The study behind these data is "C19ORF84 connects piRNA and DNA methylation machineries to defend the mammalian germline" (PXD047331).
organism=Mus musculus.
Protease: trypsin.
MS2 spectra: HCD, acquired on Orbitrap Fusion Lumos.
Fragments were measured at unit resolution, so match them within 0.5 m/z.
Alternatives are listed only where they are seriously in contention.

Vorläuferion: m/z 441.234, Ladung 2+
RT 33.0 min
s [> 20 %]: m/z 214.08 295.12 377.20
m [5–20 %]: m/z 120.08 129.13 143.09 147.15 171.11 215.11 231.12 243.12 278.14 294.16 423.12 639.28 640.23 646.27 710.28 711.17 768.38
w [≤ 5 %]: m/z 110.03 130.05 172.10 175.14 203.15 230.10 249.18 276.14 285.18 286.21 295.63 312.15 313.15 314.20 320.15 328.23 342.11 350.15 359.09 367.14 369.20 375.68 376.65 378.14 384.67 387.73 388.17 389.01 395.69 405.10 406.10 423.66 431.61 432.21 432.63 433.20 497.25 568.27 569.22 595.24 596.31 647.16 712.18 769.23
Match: LEAAQGHR
Probability correct: 99%
Modified residues: none | Monoisotopic mass: 880.4515 Da | Matched intensity: 29% | Bonds covered: 7 of 7 | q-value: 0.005 | Protein match: Cyclin-T1 (Ccnt1, Q9QWV9) | Protein positions: 343-350 | Species: Mus musculus
Fragment matches: 110.03 is immonium H, 175.14 is y1, 243.12 is b2, 294.16 is y2-18, 295.12 is y2-17, 312.15 is y2, 314.20 is b3, 320.15 is y6^2+, 367.14 is b4-18, 369.20 is y3, 384.67 is y7^2+, 497.25 is y4, 568.27 is y5, 569.22 is y5 M+1, 639.28 is y6, 640.23 is y6 M+1, 768.38 is y7, 769.23 is y7 M+1